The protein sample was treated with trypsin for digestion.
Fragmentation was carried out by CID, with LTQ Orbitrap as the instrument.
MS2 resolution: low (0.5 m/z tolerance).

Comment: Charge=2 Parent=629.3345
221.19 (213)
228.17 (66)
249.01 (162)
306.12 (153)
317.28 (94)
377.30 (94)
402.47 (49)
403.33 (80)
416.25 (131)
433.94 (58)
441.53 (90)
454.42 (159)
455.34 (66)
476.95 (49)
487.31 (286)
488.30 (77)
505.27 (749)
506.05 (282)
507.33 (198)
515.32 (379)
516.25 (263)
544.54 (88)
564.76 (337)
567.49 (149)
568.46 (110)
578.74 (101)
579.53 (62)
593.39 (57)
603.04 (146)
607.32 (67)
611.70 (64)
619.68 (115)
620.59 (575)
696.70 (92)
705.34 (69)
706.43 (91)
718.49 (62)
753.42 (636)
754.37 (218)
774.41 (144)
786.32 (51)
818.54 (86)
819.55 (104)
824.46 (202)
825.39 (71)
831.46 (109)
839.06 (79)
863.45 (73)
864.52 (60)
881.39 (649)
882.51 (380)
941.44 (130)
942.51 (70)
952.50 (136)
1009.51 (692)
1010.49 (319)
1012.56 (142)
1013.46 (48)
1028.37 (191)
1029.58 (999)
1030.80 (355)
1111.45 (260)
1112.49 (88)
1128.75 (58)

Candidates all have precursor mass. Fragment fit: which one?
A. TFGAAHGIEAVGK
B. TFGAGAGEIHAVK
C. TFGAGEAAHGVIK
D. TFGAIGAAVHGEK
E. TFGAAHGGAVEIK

Best fit: B
Matched b and y ion counts: 11 for A, 20 for B, 15 for C, 11 for D and 12 for E.

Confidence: 99%
Fragment ions: 221.19 a2, 228.17 y2-H2O, 249.01 b2, 306.12 b3, 317.28 y3, 377.30 b4 or y7 2+, 416.25 b5-H2O, 441.53 y9 2+, 454.42 y4, 455.34 y4 M+1, 476.95 y10 2+, 487.31 b6-H2O, 488.30 b6-H2O M+1, 505.27 b6, 567.49 y5, 578.74 y12 2+, 620.59 precursor-H2O 2+, 753.42 y7, 754.37 y7 M+1, 786.32 b9-H2O, 824.46 y8, 825.39 y8 M+1, 863.45 y9-H2O, 881.39 y9, 882.51 y9 M+1, 941.44 b10, 942.51 b10 M+1, 952.50 y10, 1009.51 y11, 1010.49 y11 M+1, 1012.56 b11, 1013.46 b11 M+1, 1111.45 b12, 1112.49 b12 M+1